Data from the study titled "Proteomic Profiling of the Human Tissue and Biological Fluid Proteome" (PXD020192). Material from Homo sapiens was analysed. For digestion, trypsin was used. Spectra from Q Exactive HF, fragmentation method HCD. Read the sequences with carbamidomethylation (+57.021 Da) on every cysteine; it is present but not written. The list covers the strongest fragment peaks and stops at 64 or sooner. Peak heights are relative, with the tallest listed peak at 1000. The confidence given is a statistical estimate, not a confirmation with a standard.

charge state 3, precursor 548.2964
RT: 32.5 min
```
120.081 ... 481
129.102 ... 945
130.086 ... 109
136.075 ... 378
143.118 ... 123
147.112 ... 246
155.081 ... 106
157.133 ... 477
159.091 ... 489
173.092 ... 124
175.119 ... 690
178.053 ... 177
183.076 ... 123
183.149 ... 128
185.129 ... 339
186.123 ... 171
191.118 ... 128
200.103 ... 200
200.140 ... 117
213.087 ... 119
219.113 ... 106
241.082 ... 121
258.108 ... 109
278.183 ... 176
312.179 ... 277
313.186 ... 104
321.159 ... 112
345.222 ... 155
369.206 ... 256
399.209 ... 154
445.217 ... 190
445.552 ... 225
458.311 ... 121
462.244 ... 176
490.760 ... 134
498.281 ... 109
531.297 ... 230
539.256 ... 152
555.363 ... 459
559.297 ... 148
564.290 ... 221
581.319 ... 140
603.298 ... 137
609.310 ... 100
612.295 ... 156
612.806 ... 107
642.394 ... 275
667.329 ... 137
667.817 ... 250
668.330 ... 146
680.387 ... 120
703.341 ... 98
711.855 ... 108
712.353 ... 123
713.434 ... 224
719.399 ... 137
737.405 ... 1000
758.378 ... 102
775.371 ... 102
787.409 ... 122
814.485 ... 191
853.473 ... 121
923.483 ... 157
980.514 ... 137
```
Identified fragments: y1 +R at 175.12; y3 +VA at 345.22; y4 +I at 458.31; y5 +P at 555.36; y5++ at 278.18; y6 +S at 642.39; y7 +A at 713.43; y8 +T at 814.49; b2 +GK at 186.12; b7 at 758.38; y6-NH3++ at 313.19; y10-H2O++ at 498.28; b6-H2O at 612.30
Call: GKELSDQATASPIVAR (firm)
Monoisotopic mass: 1641.8686 Da
Mass error: -0.7 ppm
Explained intensity: 22%
Bond coverage: 9 of 15
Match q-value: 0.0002
Protein: WD repeat-containing protein 44 (WDR44, Q5JSH3)